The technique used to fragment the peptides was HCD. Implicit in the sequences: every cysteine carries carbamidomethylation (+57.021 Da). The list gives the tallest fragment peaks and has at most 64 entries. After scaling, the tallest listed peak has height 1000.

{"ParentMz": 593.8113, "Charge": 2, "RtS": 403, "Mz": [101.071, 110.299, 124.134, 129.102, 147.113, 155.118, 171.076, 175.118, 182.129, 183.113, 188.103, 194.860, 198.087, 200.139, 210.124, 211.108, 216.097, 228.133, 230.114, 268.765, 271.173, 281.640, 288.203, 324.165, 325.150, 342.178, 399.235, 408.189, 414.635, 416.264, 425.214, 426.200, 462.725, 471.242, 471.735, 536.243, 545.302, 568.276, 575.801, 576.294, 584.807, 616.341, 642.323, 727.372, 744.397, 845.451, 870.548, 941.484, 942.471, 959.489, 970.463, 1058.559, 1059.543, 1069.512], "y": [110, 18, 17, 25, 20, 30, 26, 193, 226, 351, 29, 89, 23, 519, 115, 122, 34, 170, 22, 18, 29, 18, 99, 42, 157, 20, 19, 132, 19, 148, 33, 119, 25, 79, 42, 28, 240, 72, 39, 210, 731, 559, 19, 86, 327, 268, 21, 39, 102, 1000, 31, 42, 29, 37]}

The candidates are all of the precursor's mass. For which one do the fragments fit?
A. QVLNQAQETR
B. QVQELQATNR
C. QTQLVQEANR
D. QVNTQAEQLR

Select D (QVNTQAEQLR).

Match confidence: very high
Assignments: a1 at 101.07; y1 at 175.12; NT-CO internal at 188.10; NT-H2O internal at 198.09; a2 at 200.14; b2-H2O at 210.12; b2-NH3 at 211.11; NT internal at 216.10; b2 at 228.13; TQ internal at 230.11; y2-NH3 at 271.17; y2 at 288.20; b3-H2O at 324.17; b3-NH3 at 325.15; b3 at 342.18; y3-NH3 at 399.24; y3 at 416.26; b4-H2O at 425.21; b4-NH3 at 426.20; y8-H2O(2+) at 471.24; y8-NH3(2+) at 471.74; y4 at 545.30; precursor-H2O(2+) at 584.81; y5 at 616.34; b6 at 642.32; y6-NH3 at 727.37; y6 at 744.40; y7 at 845.45; y8-H2O at 941.48; y8-NH3 at 942.47; y8 at 959.49; y9 at 1058.56